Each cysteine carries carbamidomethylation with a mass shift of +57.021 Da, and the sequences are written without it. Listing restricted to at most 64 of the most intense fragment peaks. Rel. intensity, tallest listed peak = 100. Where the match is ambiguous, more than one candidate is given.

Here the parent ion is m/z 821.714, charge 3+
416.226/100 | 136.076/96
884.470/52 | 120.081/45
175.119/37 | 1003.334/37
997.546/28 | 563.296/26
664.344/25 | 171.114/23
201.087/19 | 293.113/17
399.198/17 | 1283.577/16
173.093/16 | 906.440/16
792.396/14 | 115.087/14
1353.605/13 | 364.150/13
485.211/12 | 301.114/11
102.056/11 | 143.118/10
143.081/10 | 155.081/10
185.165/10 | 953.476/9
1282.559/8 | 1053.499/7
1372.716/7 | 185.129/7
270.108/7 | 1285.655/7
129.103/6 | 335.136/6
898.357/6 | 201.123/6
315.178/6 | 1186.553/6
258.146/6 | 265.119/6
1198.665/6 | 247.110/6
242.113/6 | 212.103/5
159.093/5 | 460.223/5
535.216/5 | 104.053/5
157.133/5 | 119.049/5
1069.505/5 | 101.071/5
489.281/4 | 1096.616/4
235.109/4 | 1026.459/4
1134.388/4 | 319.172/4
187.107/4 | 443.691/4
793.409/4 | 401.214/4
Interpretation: AEYEAGNYVIAGGDFNQTFPGSR
Confidence: confident
Matched intensity: 61% | Backbone bonds with an ion: 13 of 22 | Protein: Endonuclease/exonuclease/phosphatase domain-containing protein (HMPREF9195_01522, A0AA87NLS0) | Protein positions: 248-270
Annotation: 101.07 -> immonium Q, 102.06 -> immonium E, 120.08 -> immonium F, 136.08 -> immonium Y, 155.08 -> int(PG), 157.13 -> int(IA-CO), 173.09 -> a2, 175.12 -> y1, 185.13 -> int(IA), 201.09 -> b2, 242.11 -> int(PGS), 265.12 -> int(EY-CO), 293.11 -> int(EY), 301.11 -> int(AGGD), 319.17 -> y3, 335.14 -> int(GNY), 364.15 -> b3, 399.20 -> y4-NH3, 416.23 -> y4, 563.30 -> y5, 664.34 -> y6, 792.40 -> y7, 898.36 -> b8, 906.44 -> y8, 1053.50 -> y9, 1282.56 -> y12, 1353.61 -> y13

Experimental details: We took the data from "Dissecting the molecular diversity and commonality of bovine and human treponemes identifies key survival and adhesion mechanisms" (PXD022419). Conditions of this sample: material: cell pellet. Proteins were proteolysed with trypsin. Which instrument? Q Exactive.